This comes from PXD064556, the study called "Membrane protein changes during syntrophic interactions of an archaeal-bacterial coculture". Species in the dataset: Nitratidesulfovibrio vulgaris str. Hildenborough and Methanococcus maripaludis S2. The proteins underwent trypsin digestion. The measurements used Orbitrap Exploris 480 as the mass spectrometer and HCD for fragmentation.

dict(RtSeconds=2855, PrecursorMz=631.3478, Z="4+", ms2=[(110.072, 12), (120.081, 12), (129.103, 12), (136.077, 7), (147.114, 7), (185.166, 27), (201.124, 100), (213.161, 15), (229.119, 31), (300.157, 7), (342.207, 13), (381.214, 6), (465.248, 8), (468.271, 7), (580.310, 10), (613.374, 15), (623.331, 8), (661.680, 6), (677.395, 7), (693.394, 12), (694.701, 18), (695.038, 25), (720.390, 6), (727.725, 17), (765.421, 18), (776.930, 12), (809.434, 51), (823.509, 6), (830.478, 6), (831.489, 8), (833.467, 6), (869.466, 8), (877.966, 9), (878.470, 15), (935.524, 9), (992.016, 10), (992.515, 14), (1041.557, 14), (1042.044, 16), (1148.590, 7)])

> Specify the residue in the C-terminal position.
That is lysine (K).

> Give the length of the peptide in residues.
A total of 22 residues.

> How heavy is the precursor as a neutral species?
Multiplying (m/z − 1.00728) by 4 gives a neutral mass of 2521.362 Da.

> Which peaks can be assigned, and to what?
110.07 is imm(H) | 129.10 is y1-H2O | 136.08 is imm(Y) | 147.11 is y1 | 185.17 is int. LV-CO | 201.12 is a2 | 213.16 is int. LV | 229.12 is b2 | 342.21 is b3 | 381.21 is y3 | 465.25 is int. VDLH | 468.27 is y8^2 | 580.31 is y5 | 623.33 is y16^3 | 661.68 is y17^3 | 693.39 is y6 | 694.70 is y18^3 | 695.04 is y18^3+i | 727.73 is y19^3 | 765.42 is y20^3 | 809.43 is y14^2 | 877.97 is y15^2 | 878.47 is y15^2+i | 935.52 is y8 | 992.02 is y17^2 | 992.52 is y17^2+i | 1041.56 is y18^2

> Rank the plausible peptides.
1. DILVVDLHPVEDEINKLAQYAK, probability 0.99

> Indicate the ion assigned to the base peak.
m/z 201.124 is labelled a2, which refers to the first 2 residues (DI), charge 1+, minus CO.